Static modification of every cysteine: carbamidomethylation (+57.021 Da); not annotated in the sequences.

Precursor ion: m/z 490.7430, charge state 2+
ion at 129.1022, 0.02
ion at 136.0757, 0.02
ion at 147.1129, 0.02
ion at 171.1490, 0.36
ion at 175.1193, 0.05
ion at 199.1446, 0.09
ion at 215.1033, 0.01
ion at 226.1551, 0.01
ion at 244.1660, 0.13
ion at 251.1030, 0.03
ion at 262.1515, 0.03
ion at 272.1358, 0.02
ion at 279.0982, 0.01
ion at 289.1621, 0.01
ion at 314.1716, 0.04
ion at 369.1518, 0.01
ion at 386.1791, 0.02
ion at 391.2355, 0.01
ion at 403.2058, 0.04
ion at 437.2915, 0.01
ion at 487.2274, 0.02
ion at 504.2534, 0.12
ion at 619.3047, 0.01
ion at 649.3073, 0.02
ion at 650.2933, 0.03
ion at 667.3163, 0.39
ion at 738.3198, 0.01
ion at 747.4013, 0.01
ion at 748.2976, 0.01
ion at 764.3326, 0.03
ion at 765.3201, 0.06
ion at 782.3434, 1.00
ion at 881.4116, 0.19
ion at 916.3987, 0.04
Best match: VVDYTNNR
Estimated probability: 99%
Modified residues: none; Molecular formula: C41H65N13O15; Calculated mass: 979.4723 Da; Error: -0.9 ppm
Peaks accounted for: 136.08 = Imm-Y; 171.15 = a2; 175.12 = y1; 199.14 = b2; 215.10 = int. VD; 251.10 = int. DY-CO; 272.14 = y2-NH3; 279.10 = int. DY; 289.16 = y2; 314.17 = b3; 386.18 = y3-NH3; 403.21 = y3; 487.23 = y4-NH3; 504.25 = y4; 649.31 = y5-H2O; 650.29 = y5-NH3; 667.32 = y5; 764.33 = y6-H2O; 765.32 = y6-NH3; 782.34 = y6; 881.41 = y7

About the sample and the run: Proteins were subjected to digestion with trypsin. Acquired on Orbitrap Fusion Lumos.